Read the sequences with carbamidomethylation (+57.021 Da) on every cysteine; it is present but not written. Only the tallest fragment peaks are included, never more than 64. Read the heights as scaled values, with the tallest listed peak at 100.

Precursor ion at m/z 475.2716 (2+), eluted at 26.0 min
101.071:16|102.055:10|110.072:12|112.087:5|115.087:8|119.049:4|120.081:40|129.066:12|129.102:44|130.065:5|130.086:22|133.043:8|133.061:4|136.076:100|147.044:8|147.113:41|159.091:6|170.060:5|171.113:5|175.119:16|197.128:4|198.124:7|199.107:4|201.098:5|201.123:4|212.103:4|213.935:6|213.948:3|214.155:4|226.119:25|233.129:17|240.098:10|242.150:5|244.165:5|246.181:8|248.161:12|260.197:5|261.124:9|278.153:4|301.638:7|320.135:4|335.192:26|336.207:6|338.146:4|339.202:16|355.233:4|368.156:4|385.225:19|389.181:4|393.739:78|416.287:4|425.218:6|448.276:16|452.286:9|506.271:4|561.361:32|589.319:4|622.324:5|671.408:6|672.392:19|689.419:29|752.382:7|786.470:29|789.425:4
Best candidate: YPQLISTK
Est. probability: 0.99
Molecular formula: C44H72N10O13
Monoisotopic mass: 948.5280 Da
Mass error: +0.6 ppm
Share of listed intensity explained: 70%
Bond coverage: 7 of 7
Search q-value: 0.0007
Protein's organism: Xenopus laevis
Measured neutral mass: 948.529 Da
Residues the ladder does not order: none
Labelled peaks: y(1) (147.113) | y(2) (248.161) | y(3) (335.192) | y(4) (448.276) | y(5) (561.361) | y(6) (689.419) | y(7) (786.470) | y(7)++ (393.739) | b(2) (261.124) | b(3) (389.181) | y(1)-H2O (129.102) | y(1)-NH3 (130.086) | y(6)-H2O (671.408) | y(6)-NH3 (672.392) | y(6)-H2O++ (336.207) | y(7)-NH3++ (385.225) | a(2) (233.129) | internal PQ-CO (198.124) | internal IS (201.123) | internal QL-CO (214.155) | internal PQ (226.119) | internal QL (242.150) | internal PQL (339.202) | internal QLI (355.233) | internal PQLI (452.286) | Q immonium (101.071) | Y immonium (136.076)

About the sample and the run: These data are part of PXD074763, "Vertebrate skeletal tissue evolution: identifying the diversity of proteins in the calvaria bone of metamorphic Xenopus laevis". Sample species: Xenopus laevis. The sample: material: calvaria bone (frontoparietal); time: stage NF60 (metamorphic tadpole). Protein cleavage by trypsin. Peptides were fragmented with HCD and the spectra were recorded on Q Exactive HF-X.